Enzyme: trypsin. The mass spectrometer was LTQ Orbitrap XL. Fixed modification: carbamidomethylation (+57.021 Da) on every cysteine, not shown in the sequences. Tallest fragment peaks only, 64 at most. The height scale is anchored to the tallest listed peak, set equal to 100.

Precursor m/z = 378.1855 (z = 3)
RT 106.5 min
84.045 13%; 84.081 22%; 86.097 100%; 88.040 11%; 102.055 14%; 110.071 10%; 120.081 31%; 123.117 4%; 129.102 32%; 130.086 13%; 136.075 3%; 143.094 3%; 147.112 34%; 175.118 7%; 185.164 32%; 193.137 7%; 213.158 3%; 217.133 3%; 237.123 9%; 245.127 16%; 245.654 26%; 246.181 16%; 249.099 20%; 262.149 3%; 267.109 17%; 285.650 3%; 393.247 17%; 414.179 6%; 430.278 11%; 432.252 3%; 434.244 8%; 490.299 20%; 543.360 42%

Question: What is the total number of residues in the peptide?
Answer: 9 residues.

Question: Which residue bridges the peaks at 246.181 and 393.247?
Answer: That is a gap of 147.066, so it matches phenylalanine (F) (residue mass 147.068).

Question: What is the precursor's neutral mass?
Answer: 1131.535 Da, found by subtracting 1.00728 from the m/z and multiplying the difference by 3.

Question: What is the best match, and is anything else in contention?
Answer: EHFNDPFVK - very high

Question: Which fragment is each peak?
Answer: imm. E-H2O (84.045); imm. K-NH3 (84.081); imm. D (88.040); a1 (102.055); imm. H (110.071); imm. F (120.081); y1-H2O (129.102); y1-NH3 (130.086); y1 (147.112); internal PF-CO (217.133); internal PF (245.127); y4++ (245.654); y2 (246.181); b2-H2O (249.099); b2 (267.109); y3 (393.247); b3 (414.179); y4 (490.299)

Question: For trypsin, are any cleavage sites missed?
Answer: None present.

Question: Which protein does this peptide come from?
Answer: Ribosomal RNA large subunit methyltransferase E (rlmE, Q88DV0), residues 14 to 22.

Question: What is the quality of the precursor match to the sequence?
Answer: The mass error is -0.2 ppm, as the calculated m/z is 378.1856.

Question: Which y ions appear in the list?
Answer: y1, y2, y3 and y4.